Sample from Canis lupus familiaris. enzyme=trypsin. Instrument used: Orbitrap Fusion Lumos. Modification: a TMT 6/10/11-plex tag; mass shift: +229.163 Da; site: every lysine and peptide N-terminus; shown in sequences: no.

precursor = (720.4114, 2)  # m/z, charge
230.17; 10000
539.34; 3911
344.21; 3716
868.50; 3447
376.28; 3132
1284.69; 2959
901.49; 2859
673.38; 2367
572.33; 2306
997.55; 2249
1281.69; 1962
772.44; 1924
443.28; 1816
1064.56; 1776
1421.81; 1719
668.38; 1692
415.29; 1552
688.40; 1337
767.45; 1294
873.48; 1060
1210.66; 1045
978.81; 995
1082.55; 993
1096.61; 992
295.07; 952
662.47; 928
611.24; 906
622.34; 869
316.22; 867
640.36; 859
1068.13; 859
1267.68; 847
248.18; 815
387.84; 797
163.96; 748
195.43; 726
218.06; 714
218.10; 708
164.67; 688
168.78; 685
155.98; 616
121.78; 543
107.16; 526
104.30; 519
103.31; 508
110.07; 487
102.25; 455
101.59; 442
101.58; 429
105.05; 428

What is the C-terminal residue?
Lysine, symbol K.

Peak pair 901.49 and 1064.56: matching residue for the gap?
The match is tyrosine (Y): gap 163.07, residue mass 163.06.

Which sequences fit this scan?
NVETVEYK (0.99)

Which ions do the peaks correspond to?
mz,ion
230.17,tag ion
316.22,a(1)
344.21,b(1)
376.28,y(1)
415.29,a(2)
443.28,b(2)
539.34,y(2)
572.33,b(3)
668.38,y(3)
673.38,b(4)
767.45,y(4)
772.44,b(5)
868.50,y(5)
901.49,b(6)
997.55,y(6)
1064.56,b(7)
1096.61,y(7)

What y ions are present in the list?
y1, y2, y3, y4, y5, y6 and y7.

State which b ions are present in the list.
b1, b2, b3, b4, b5, b6 and b7.

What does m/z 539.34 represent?
For m/z 539.34, the assignment is y(2): the last 2 residues (YK), charge 1+.